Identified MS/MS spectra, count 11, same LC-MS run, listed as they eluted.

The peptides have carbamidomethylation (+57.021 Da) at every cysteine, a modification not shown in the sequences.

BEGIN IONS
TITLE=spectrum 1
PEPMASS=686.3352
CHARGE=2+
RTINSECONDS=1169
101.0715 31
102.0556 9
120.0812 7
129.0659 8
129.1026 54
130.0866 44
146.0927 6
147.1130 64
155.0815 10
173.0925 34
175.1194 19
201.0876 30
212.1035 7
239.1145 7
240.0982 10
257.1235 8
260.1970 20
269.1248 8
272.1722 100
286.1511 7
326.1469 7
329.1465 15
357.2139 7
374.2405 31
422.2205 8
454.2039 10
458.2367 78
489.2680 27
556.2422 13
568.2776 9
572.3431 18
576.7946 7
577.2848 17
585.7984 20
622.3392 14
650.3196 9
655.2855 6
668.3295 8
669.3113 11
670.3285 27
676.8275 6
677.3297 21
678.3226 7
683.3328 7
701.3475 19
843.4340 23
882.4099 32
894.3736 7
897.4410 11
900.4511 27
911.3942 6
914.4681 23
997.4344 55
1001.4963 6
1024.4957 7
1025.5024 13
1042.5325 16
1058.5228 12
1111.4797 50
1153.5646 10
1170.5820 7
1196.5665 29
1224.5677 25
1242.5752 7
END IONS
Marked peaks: 147.11 -> y1, 260.20 -> y2, 374.24 -> y3, 489.27 -> y4, 701.35 -> y6, 914.47 -> y8, 1042.53 -> y9, 1170.58 -> y10, 585.80 -> y10^2, 650.32 -> y11^2, 201.09 -> b2, 329.15 -> b3, 670.33 -> b6, 882.41 -> b8, 997.43 -> b9, 1111.48 -> b10, 556.24 -> b10^2, 1224.57 -> b11, 129.10 -> y1-18, 130.09 -> y1-17, 357.21 -> y3-17, 683.33 -> y6-18, 897.44 -> y8-17, 1025.50 -> y9-17, 1153.56 -> y10-17, 576.79 -> y10-18^2, 577.28 -> y10-17^2, 173.09 -> a2, 1196.57 -> a11, 676.83 -> precursor-18^2, 677.33 -> precursor-17^2, 257.12 -> internal QQ, 101.07 -> imm. Q, 102.06 -> imm. E
Rank 1: AEQQGRPDDNLK as its M+1 isotope
Match probability: 90%
Also possible: none close
Stretches of unproven order: G5-R6, P7-D8

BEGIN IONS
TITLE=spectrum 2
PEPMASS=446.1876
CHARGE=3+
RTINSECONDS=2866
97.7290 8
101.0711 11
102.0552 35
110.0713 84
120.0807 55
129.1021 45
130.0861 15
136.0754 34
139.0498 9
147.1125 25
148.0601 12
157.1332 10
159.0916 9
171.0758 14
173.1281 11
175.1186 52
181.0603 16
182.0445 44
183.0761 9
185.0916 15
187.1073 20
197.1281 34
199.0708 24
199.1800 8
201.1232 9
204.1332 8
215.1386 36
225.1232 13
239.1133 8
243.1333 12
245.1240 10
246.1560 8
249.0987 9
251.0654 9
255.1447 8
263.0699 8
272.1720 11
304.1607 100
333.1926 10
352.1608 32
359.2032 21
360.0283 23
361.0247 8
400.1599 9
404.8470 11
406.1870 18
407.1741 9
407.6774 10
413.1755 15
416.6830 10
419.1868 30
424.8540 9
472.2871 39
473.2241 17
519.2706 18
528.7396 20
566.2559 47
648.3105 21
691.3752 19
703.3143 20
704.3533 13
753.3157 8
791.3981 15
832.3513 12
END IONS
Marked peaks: 175.12 -> y1, 304.16 -> y2, 419.19 -> y3, 566.26 -> y4, 703.31 -> y5, 352.16 -> y5^2, 832.35 -> y6, 416.68 -> y6^2, 473.22 -> y7^2, 263.07 -> b2, 407.68 -> y6-18^2, 528.74 -> y8-18^2, 199.07 -> b2-64, 424.85 -> precursor-64^3, 400.16 -> internal HFD, 102.06 -> imm. E, 110.07 -> imm. H, 120.08 -> imm. F
Rank 1: DM[+15.9949]ELEHFDER
Match probability: 99%
Also possible: none close
Mass error: +0.6 ppm | Protein: Serine/threonine-protein kinase DCLK1 (Dclk1, Q9JLM8) | Stretches of unproven order: D1-M2

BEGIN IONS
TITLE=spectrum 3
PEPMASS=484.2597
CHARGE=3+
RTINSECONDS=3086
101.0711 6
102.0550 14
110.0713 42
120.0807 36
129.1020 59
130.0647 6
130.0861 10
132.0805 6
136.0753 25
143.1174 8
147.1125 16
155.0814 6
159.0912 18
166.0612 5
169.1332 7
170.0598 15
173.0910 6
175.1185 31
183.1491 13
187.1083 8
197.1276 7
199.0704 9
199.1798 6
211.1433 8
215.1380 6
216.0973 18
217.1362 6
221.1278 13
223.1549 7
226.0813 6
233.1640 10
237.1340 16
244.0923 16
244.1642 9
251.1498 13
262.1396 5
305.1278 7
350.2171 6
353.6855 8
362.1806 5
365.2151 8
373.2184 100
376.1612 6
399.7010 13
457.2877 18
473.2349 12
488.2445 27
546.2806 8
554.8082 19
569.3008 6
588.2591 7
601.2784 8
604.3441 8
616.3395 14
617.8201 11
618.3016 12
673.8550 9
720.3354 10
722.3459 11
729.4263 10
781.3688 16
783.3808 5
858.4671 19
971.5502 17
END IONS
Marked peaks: 175.12 -> y1, 373.22 -> y3, 488.24 -> y4, 616.34 -> y5, 729.43 -> y6, 365.22 -> y6^2, 858.47 -> y7, 971.55 -> y8, 554.81 -> y9^2, 604.34 -> y10^2, 244.09 -> b2, 722.35 -> b6, 226.08 -> b2-18, 216.10 -> a2, 350.22 -> internal VHL, 102.06 -> imm. E, 110.07 -> imm. H
Rank 1: NEVHLEIKDPTR
Match probability: 99%
Also possible: none close
Mass error: -0.2 ppm | Protein: Neuronal cell adhesion molecule (Nrcam, Q810U4) | Stretches of unproven order: N1-E2, P10-T11

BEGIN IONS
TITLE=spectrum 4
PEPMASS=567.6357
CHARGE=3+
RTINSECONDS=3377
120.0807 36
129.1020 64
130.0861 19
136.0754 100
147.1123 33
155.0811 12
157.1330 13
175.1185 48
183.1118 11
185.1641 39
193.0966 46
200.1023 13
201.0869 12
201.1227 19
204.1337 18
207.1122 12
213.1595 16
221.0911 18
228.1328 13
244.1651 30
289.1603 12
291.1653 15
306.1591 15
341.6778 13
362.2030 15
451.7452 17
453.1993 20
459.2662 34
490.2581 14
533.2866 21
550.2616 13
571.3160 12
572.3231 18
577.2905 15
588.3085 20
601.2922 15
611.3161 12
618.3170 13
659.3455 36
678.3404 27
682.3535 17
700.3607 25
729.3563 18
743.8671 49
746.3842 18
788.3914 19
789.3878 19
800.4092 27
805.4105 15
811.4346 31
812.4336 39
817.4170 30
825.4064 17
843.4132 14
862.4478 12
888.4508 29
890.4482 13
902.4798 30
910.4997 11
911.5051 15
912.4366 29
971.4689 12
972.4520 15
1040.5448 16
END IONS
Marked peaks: 147.11 -> y1, 204.13 -> y2, 291.17 -> y3, 362.20 -> y4, 490.26 -> y5, 618.32 -> y6, 746.38 -> y7, 817.42 -> y8, 888.45 -> y9, 700.36 -> b7, 129.10 -> y1-18, 130.09 -> y1-17, 601.29 -> y6-17, 729.36 -> y7-17, 611.32 -> b6-18, 682.35 -> b7-18
Rank 1: QSAQLTALAAQQQASGK
Match probability: 99%
Also possible: none close
Mass error: -0.0 ppm | Protein: Synapse-associated protein 1 (Syap1, Q9D5V6) | Stretches of unproven order: Q1-A7
Apparently also in the isolation window: GVALPETIEEAENLGR (3+), giving 175.12 -> y1, 228.13 -> b3, 459.27 -> y4, 588.31 -> y5, 659.35 -> y6, 788.39 -> y7

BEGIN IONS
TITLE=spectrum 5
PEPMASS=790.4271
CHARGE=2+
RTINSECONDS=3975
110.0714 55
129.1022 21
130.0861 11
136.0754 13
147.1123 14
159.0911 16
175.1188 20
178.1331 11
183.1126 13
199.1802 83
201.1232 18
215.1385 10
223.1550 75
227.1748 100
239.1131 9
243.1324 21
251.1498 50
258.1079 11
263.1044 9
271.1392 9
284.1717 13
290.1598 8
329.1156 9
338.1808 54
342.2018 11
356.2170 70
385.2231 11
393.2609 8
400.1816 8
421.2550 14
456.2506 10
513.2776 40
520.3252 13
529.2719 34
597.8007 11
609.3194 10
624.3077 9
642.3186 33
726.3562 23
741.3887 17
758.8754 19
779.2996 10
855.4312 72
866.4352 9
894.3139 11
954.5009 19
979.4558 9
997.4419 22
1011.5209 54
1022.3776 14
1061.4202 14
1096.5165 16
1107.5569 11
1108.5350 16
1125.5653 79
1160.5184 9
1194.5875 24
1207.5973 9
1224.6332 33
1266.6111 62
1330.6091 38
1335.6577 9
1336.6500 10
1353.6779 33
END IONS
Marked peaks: 147.11 -> y1, 284.17 -> y2, 385.22 -> y3, 513.28 -> y5, 642.32 -> y6, 741.39 -> y7, 855.43 -> y8, 954.50 -> y9, 1011.52 -> y10, 1125.57 -> y11, 1224.63 -> y12, 1353.68 -> y13, 227.17 -> b2, 356.22 -> b3, 129.10 -> y1-18, 130.09 -> y1-17, 624.31 -> y6-18, 1108.54 -> y11-17, 1207.60 -> y12-17, 1335.66 -> y13-18, 1336.65 -> y13-17, 609.32 -> b6-17, 199.18 -> a2, 215.14 -> internal LE-28, 239.11 -> internal TH, 243.13 -> internal LE, 258.11 -> internal EGA, 271.14 -> internal VNG, 342.20 -> internal LEV, 400.18 -> internal EVNG, 110.07 -> imm. H
Rank 1: ILEVNGVNVEGATHK
Match probability: 99%
Also possible: none close
Mass error: +1.9 ppm | Protein: Sorting nexin-27 (Snx27, Q3UHD6) | Stretches of unproven order: G11-A12

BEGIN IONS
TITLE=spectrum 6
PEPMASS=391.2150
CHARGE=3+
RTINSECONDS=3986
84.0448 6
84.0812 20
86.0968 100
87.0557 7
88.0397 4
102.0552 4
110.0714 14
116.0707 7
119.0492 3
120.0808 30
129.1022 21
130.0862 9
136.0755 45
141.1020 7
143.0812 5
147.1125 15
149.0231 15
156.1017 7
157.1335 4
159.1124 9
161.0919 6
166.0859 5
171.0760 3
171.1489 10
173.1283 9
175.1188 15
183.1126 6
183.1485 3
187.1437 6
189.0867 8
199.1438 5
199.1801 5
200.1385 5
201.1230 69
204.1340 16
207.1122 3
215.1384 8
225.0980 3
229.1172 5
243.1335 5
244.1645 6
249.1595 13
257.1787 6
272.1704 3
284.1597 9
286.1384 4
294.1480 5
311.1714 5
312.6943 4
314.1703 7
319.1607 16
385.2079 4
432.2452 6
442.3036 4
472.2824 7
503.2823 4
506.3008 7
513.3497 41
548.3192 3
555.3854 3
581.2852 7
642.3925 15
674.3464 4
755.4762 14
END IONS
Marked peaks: 147.11 -> y1, 204.13 -> y2, 319.16 -> y3, 432.25 -> y4, 503.28 -> y5, 674.35 -> y7, 199.14 -> b2, 314.17 -> b3, 385.21 -> b4, 129.10 -> y1-18, 130.09 -> y1-17, 171.15 -> a2, 286.14 -> internal VDA, 84.08 -> imm. K-17, 86.10 -> imm. L/I, 87.06 -> imm. N, 88.04 -> imm. D
Rank 1: VVDALGNAIDGK
Match probability: 99%
Also possible: none close
Mass error: -1.1 ppm | Protein: ATP synthase F(1) complex subunit alpha, mitochondrial (Atp5f1a, Q03265) | Stretches of unproven order: G6-N7

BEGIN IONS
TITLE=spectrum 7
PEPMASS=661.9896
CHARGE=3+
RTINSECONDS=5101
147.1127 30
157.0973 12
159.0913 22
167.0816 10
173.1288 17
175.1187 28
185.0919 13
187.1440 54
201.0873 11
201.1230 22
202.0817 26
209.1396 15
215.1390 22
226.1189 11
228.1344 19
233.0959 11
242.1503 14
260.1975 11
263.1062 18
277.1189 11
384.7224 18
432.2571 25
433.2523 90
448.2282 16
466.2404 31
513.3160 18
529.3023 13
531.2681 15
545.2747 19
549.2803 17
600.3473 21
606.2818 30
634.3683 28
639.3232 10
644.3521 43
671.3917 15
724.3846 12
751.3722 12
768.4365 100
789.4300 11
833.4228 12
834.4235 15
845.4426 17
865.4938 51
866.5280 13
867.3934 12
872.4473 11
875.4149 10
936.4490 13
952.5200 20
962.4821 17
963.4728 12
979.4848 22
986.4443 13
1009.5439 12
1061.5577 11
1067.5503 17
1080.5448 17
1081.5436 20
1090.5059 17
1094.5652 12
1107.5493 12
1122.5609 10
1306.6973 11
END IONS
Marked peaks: 175.12 -> y1, 513.32 -> y4, 600.35 -> y5, 671.39 -> y6, 768.44 -> y7, 384.72 -> y7^2, 865.49 -> y8, 433.25 -> y8^2, 952.52 -> y9, 1067.55 -> y10, 202.08 -> b2, 159.09 -> imm. W
Rank 1: NSAGGTSVGWDSPPASPLQR
Match probability: 90%
Also possible: none close
Mass error: +1.2 ppm | Protein: Alpha-1-syntrophin (Snta1, Q61234) | Stretches of unproven order: N1-S2, A3-W10, P17-Q19

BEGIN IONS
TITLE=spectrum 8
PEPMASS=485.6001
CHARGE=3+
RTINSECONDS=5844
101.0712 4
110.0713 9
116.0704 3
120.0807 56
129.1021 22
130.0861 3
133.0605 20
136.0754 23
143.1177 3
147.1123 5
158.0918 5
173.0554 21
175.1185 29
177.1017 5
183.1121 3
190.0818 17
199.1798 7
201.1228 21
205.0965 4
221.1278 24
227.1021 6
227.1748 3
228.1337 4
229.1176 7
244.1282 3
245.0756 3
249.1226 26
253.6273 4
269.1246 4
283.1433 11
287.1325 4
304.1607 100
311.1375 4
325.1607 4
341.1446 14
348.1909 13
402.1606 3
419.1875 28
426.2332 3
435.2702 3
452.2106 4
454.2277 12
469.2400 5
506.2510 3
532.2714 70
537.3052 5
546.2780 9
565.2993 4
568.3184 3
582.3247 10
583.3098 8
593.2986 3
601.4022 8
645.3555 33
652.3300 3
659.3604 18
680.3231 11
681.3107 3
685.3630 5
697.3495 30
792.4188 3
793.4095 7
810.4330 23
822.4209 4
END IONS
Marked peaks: 175.12 -> y1, 304.16 -> y2, 419.19 -> y3, 532.27 -> y4, 645.36 -> y5, 229.12 -> b2, 583.31 -> b5, 697.35 -> b6, 810.43 -> b7, 158.09 -> y1-17, 287.13 -> y2-17, 402.16 -> y3-17, 565.30 -> b5-18, 680.32 -> b6-17, 792.42 -> b7-18, 793.41 -> b7-17, 201.12 -> a2, 199.18 -> internal LL-28, 227.10 -> internal PE, 227.17 -> internal LL, 228.13 -> internal NL, 245.08 -> internal DE, 341.14 -> internal PEN, 454.23 -> internal PENL, 469.24 -> internal KPEN
Rank 1: DLKPENLLLDER
Match probability: 95%
Also possible: none close
Mass error: +0.6 ppm | Stretches of unproven order: D1-L2, K3-E5

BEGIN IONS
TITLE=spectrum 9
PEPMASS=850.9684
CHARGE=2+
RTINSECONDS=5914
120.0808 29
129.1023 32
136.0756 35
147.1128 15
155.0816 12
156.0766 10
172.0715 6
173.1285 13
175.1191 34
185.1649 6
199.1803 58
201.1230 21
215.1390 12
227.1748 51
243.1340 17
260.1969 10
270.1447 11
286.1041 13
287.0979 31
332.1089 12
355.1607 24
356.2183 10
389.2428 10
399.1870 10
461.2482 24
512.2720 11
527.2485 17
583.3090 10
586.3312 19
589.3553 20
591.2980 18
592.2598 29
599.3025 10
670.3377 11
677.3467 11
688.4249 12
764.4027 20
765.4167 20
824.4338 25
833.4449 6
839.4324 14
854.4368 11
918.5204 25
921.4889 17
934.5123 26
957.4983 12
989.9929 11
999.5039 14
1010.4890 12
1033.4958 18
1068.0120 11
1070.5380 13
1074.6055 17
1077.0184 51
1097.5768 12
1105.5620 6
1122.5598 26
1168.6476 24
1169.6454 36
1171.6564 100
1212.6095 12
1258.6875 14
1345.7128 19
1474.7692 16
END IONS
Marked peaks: 147.11 -> y1, 389.24 -> y3, 589.36 -> y5, 688.42 -> y6, 918.52 -> y8, 1074.61 -> y10, 1171.66 -> y11, 586.33 -> y11^2, 1258.69 -> y12, 1345.71 -> y13, 1474.77 -> y14, 227.17 -> b2, 356.22 -> b3, 129.10 -> y1-18, 512.27 -> b5-18, 765.42 -> b8-18, 199.18 -> a2, 583.31 -> internal PGVTEV
Rank 1: ILESSPGVTEVSIIEK
Match probability: 98%
Also possible: none close
Mass error: -1.3 ppm | Protein: Tubulin polyglutamylase complex subunit 2 (Tpgs2, Q66JT5) | Stretches of unproven order: G7-V8, T9-E10, S12-I13, I14-E15

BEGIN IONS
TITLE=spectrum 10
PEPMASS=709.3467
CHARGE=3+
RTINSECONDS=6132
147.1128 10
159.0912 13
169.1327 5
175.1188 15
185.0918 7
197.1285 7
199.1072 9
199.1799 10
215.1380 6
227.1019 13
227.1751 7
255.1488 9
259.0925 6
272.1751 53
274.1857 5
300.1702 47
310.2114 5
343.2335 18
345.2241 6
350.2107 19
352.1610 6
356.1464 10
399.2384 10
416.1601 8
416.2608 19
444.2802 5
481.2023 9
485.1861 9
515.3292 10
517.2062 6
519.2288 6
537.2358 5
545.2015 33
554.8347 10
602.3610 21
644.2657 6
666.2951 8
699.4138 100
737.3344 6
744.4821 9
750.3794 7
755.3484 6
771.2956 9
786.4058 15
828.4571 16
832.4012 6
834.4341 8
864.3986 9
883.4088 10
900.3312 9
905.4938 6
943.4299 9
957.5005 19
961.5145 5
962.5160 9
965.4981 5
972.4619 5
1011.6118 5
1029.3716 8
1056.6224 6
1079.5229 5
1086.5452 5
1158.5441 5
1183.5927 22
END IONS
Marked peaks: 175.12 -> y1, 274.19 -> y2, 345.22 -> y3, 416.26 -> y4, 515.33 -> y5, 602.36 -> y6, 699.41 -> y7, 350.21 -> y7^2, 828.46 -> y8, 957.50 -> y9, 1086.55 -> y10, 1183.59 -> y11, 864.40 -> y17^2, 300.17 -> b2, 399.24 -> b3, 943.43 -> b9, 832.40 -> y17-64^2, 272.18 -> a2, 169.13 -> internal VP-28, 185.09 -> internal PS, 197.13 -> internal VP, 199.11 -> internal EP-28, 227.10 -> internal EP, 259.09 -> internal EE, 310.21 -> internal IVP, 356.15 -> internal EPE, 416.16 -> internal PGGGM[+15.9949], 485.19 -> internal EPEE, 545.20 -> internal PGGGM[+15.9949]E, 159.09 -> imm. W
Rank 1: WIVPGGGM[+15.9949]EPEEEPSVAAVR
Match probability: 99%
Also possible: none close
Mass error: +1.5 ppm | Stretches of unproven order: W1-I2, P4-E9

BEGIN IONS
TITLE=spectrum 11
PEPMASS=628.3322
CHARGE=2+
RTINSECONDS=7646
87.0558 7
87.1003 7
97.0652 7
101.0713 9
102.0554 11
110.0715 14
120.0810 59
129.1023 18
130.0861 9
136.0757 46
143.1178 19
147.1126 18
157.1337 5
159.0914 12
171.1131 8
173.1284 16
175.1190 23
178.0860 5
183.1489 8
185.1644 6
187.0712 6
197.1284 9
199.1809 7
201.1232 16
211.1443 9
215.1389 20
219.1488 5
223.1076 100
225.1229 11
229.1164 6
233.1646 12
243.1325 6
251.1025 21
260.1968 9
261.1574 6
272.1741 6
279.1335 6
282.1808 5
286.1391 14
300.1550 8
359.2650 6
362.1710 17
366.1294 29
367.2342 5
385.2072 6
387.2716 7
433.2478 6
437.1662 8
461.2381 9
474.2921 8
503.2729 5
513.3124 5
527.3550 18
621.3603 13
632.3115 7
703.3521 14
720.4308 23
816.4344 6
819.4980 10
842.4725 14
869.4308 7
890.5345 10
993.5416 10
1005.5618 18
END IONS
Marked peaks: 147.11 -> y1, 260.20 -> y2, 359.27 -> y3, 474.29 -> y4, 621.36 -> y5, 720.43 -> y6, 819.50 -> y7, 890.53 -> y8, 1005.56 -> y9, 251.10 -> b2, 366.13 -> b3, 437.17 -> b4, 129.10 -> y1-18, 130.09 -> y1-17, 223.11 -> a2, 143.12 -> internal AV-28, 171.11 -> internal AV, 187.07 -> internal DA, 286.14 -> internal DAV, 362.17 -> internal VFD, 385.21 -> internal DAVV, 461.24 -> internal VVFD, 120.08 -> imm. F, 136.08 -> imm. Y
Rank 1: SYDAVVFDVLK
Match probability: 99%
Also possible: none close
Mass error: +0.2 ppm | Protein: Ras-specific guanine nucleotide-releasing factor RalGPS1 (Ralgps1, A2AR50) | Stretches of unproven order: S1-Y2

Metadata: Biological source: Mus musculus. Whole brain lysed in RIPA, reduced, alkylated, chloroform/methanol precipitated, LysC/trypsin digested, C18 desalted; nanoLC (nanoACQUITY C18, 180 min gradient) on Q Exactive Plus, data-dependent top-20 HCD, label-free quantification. Recorded for this sample: material: whole brain; genotype: wild type (Grb2 fl/fl control). For digestion, trypsin was used. These are HCD spectra acquired on Q Exactive Plus.